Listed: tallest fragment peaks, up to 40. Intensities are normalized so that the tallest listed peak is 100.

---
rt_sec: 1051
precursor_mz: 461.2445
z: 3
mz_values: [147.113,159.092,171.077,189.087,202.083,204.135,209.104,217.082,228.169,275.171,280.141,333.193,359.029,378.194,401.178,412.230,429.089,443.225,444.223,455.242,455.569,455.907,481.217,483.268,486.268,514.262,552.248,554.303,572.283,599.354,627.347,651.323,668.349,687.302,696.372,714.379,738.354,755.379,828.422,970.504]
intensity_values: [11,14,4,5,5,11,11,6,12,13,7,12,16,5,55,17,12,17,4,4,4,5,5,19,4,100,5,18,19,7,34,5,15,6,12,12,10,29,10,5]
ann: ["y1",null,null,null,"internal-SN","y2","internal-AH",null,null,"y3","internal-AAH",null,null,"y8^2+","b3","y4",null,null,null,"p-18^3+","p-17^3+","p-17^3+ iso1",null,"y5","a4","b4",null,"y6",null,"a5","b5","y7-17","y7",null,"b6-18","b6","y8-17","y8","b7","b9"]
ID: REDLLSNAAHAGK (99%)
Elemental formula: C57H96N20O20; Error: +0.5 ppm; Cleavages seen: 10 of 12; Organism: Equus caballus; Order not shown by the fragments: R1-D3

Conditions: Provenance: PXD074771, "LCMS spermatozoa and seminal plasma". The sample derives from Equus caballus. Sample details: material: spermatozoa (semen pellet). Proteolytic enzyme: trypsin. Fragmentation by HCD; spectra measured on Q Exactive HF.